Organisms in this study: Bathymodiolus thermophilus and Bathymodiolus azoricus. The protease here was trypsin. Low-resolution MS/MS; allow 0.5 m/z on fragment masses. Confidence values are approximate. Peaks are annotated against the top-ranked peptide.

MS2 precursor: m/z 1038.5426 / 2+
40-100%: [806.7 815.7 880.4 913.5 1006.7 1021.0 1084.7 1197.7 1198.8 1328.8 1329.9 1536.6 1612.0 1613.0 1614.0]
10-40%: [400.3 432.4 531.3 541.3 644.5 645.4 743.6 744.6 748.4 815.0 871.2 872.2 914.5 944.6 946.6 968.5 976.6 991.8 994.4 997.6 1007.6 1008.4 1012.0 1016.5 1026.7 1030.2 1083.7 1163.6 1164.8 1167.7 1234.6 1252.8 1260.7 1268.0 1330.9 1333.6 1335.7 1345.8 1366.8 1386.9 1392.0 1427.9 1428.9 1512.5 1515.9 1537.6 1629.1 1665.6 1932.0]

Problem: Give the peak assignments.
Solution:
y4: 432.4
y5: 531.3
y6: 644.5
y7: 743.6
b7: 748.4
y16 2+: 806.7
y17-H2O 2+: 871.2
y17 2+: 880.4
y9: 913.5
y9 isotope: 914.5
y18 2+: 944.6
y10: 1026.7
y11: 1083.7
b11: 1163.6
y12: 1197.7
y13: 1328.8
b13: 1333.6
y14: 1427.9
y14 isotope: 1428.9
y16: 1612.0
y16 isotope: 1613.0

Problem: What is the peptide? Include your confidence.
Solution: STEM(ox)PSVMNGLGIVIVSTPK (secure, 99%)